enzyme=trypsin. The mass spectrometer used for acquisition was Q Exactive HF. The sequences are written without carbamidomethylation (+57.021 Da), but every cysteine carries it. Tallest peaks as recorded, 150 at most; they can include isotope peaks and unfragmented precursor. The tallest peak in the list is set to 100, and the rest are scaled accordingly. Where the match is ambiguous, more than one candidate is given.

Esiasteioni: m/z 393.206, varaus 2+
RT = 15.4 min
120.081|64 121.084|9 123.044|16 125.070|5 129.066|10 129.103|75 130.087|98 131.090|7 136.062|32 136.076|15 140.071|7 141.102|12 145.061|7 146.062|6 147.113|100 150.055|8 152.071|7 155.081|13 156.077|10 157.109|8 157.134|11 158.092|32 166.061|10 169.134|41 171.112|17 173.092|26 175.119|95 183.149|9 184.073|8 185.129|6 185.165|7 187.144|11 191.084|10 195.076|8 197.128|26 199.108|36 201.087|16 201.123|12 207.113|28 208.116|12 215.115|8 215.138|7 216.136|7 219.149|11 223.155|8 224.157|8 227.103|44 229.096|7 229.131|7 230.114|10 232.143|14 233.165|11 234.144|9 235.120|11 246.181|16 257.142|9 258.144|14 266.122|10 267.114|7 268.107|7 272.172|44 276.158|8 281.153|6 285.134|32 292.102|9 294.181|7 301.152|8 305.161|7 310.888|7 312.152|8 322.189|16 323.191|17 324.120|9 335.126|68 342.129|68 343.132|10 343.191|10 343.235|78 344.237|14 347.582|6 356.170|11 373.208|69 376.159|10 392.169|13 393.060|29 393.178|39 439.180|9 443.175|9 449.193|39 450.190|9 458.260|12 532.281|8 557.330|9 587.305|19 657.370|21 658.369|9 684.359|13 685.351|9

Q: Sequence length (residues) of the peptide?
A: It has 7 residues.

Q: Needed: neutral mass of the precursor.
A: Neutral mass: 784.397 Da; formula: (m/z − 1.00728) × 2.

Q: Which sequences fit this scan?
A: TPEDPVK
ID confidence: 99%

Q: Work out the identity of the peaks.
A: y1-18 (129.103), y1-17 (130.087), y1-17 isotope (131.090), y1 (147.113), a2 (171.112), b2 (199.108), y2 (246.181), internal-PED-18 (324.120), internal-PED (342.129), internal-PED isotope (343.132), y3 (343.235), y3 isotope (344.237), internal-PEDP (439.180), b4 (443.175), y4 (458.260), y5 (587.305), y6 (684.359)

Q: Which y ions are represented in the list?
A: y1, y2, y3, y4, y5 and y6.

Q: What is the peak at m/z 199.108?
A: The peak at m/z 199.108 is b2: the first 2 residues (TP), charge 1+.

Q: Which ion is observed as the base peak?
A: The signal at m/z 147.113 corresponds to y1, namely the last residue (K), charge 1+.

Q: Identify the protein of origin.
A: ECA polysaccharide chain length modulation protein (wzzE, B4F1V8, Proteus mirabilis), residues 313 to 319.